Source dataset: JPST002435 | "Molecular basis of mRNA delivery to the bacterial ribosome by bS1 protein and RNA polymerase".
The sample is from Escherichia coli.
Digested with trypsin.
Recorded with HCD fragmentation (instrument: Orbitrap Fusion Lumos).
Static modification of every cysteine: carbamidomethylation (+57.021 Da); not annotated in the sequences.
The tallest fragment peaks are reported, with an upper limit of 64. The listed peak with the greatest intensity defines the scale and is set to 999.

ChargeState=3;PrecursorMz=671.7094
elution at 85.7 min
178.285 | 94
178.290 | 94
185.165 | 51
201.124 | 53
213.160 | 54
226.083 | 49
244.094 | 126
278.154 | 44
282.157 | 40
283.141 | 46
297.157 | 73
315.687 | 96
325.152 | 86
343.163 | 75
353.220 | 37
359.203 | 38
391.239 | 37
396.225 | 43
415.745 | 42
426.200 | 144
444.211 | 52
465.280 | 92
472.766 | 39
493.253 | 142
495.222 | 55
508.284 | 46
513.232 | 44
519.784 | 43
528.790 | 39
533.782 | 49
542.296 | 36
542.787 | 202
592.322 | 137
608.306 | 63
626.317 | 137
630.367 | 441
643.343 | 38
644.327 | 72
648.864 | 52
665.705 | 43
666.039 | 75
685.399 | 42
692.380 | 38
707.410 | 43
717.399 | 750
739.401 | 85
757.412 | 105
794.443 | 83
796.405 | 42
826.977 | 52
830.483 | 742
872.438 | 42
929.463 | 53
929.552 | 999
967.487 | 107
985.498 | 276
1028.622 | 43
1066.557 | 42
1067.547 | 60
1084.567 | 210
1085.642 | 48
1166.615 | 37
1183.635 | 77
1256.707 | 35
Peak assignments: y(2) 278.154 | y(3) 391.239 | y(6) 630.367 | y(6)^2 315.687 | y(7) 717.399 | y(7)^2 359.203 | y(8) 830.483 | y(8)^2 415.745 | y(9) 929.552 | y(9)^2 465.280 | y(10) 1028.622 | y(11) 1085.642 | y(13) 1256.707 | y(14)^2 685.399 | b(2) 244.094 | b(3) 343.163 | b(4) 444.211 | b(6) 644.327 | b(7) 757.412 | b(10) 985.498 | b(11) 1084.567 | b(12) 1183.635 | y(17)-H2O^2 826.977 | b(2)-H2O 226.083 | b(3)-H2O 325.152 | b(4)-H2O 426.200 | b(5)-H2O 513.232 | b(6)-H2O 626.317 | b(7)-H2O 739.401 | b(10)-H2O 967.487 | b(11)-H2O 1066.557 | b(11)-NH3 1067.547 | b(12)-NH3 1166.615 | precursor-H2O^3 665.705 | precursor-NH3^3 666.039 | int VL-CO 185.165 | int VT 201.124 | int VL 213.160 | int PAAL 353.220
Candidate: ENVTSIIGNGVVLSPAALMK - very high, 99%
Mods: none
Elemental formula: C88H153N23O28S
Precursor error: +4.3 ppm
Matched intensity: 77%
Bonds covered: 13 of 19
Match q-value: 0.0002
Protein's organism: Escherichia coli
Observed mass: 2012.106 Da
Order not fixed by the main ion series: E1-N2, S5-I6, G8-N9, P15-A17, M19-K20